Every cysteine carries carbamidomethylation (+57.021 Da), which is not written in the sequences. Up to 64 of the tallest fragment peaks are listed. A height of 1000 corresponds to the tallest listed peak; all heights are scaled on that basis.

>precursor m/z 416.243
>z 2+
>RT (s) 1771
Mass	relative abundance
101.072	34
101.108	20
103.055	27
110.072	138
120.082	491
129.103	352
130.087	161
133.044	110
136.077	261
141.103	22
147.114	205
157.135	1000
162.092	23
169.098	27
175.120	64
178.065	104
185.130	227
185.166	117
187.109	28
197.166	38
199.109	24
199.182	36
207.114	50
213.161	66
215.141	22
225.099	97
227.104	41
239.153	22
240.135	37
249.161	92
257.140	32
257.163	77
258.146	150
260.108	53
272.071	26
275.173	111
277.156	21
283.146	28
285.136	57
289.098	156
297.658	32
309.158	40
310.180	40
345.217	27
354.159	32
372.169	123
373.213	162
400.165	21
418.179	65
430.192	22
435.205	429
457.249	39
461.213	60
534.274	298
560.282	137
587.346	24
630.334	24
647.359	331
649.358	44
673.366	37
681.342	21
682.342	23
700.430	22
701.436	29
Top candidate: AIIVCQK (confidence 99%)
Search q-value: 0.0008 | Organism: Candida albicans
Peak annotations:
m/z 101.072: immonium Q
m/z 101.108: immonium K
m/z 129.103: y1-H2O+
m/z 130.087: y1-NH3+
m/z 133.044: immonium C(cam)
m/z 147.114: y1+
m/z 157.135: a2+
m/z 185.130: b2+
m/z 185.166: internal IV-CO
m/z 213.161: internal IV
m/z 257.163: y2-H2O+
m/z 258.146: y2-NH3+
m/z 260.108: internal VC
m/z 275.173: y2+
m/z 289.098: internal CQ
m/z 418.179: y3-NH3+
m/z 435.205: y3+
m/z 534.274: y4+
m/z 630.334: y5-NH3+
m/z 647.359: y5+

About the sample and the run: The sample derives from Candida albicans. Experimental condition: material: isolated mitochondria; extract: FASP trypsin digest. The digestion used trypsin. Which instrument and fragmentation? LTQ Orbitrap Elite and HCD.